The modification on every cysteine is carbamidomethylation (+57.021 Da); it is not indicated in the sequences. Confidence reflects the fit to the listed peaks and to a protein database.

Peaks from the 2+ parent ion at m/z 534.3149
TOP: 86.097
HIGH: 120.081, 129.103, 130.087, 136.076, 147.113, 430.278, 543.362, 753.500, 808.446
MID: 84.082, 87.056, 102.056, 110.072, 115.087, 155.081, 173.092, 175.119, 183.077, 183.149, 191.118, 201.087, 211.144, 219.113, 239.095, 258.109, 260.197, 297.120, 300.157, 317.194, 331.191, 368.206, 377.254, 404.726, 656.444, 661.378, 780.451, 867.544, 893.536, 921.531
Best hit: EANPLLIAAR
Posterior probability: 99%
Explained intensity: 50%
Bond coverage: 7 of 9
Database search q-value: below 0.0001
Labelled peaks:
ion	m/z
imm(L/I)	86.097
imm(N)	87.056
a1	102.056
a2	173.092
y1	175.119
b2-H2O	183.077
internal PL-CO	183.149
b2	201.087
internal PL	211.144
b3-H2O	297.120
y3	317.194
y7++	377.254
y4	430.278
y5	543.362
y6	656.444
y7	753.500
y8	867.544

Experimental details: The material is from Paracoccus denitrificans PD1222. Sample conditions: strain: PD1222; material: cells; time: mid-exponential phase; extract: SDS lysate, tryptic peptides (SP3). The proteins underwent trypsin digestion. The experiment used Q Exactive as its mass spectrometer.